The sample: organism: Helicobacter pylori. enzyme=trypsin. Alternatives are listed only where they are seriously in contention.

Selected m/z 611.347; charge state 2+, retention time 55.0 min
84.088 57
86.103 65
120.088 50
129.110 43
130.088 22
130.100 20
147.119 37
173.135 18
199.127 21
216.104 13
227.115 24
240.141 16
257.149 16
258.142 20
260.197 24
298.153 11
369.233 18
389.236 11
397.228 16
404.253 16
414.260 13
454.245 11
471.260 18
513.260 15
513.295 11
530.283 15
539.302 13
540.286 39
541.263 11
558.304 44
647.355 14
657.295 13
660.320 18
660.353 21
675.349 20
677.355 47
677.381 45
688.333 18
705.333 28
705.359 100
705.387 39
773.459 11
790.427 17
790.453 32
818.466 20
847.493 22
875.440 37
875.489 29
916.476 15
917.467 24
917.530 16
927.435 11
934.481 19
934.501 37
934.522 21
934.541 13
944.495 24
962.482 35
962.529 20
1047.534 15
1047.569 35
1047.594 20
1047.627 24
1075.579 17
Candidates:
#1 RSAVGSFLGSLK, 99%
Calculated mass: 1220.6877 Da
Matched intensity: 47%
Backbone bonds with an ion: 8 of 11
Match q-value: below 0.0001
Residues the ladder does not order: R1-V4
Interpreted peaks: a1 = 129.110, y1-NH3 = 130.088, y1 = 147.119, b2-NH3 = 227.115, internal-SAV-H2O = 240.141, internal-SAV = 258.142, y2 = 260.197, b3-NH3 = 298.153, b4-NH3 = 397.228, y4 = 404.253, b4 = 414.260, b5-NH3 = 454.245, b5 = 471.260, b6-H2O = 540.286, b6-NH3 = 541.263, b6 = 558.304, y6-NH3 = 647.355, a7 = 677.381, b7-NH3 = 688.333, b7 = 705.359, y8-H2O = 790.453, b8 = 818.466, a9 = 847.493, b9 = 875.489, a10 = 934.522, b10-H2O = 944.495, b10 = 962.529, y11-H2O = 1047.594, b11 = 1075.579